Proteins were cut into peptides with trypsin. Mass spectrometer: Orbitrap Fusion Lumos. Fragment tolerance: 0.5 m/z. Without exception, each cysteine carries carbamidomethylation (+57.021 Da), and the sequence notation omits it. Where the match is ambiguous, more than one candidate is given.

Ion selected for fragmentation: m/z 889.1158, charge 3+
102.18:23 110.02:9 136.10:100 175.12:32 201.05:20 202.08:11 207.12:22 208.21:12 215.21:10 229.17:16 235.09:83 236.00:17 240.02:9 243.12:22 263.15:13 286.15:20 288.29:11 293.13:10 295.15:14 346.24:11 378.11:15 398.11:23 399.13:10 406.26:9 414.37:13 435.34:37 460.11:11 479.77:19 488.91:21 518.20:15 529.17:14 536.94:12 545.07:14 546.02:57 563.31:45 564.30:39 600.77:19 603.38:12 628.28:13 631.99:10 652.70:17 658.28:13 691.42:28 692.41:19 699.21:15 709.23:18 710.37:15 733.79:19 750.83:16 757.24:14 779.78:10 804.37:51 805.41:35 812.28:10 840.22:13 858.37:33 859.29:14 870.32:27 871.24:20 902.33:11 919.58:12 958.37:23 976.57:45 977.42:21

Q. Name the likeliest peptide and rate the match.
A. EAEPHYMVLEYVDLGDLKQFLR, 99%

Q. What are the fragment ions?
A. 136.10 -> imm(Y) | 804.37 -> y_6 | 976.57 -> y_8 | 563.31 -> y_4 | 435.34 -> y_3 | 858.37 -> b_7 | 175.12 -> y_1 | 691.42 -> y_5 | 977.42 -> y_8 M+1 | 201.05 -> b_2 | 652.70 -> y_11 2+ | 859.29 -> b_7 M+1 | 919.58 -> y_7 | 346.24 -> y_5 2+ | 288.29 -> y_2 | 110.02 -> imm(H)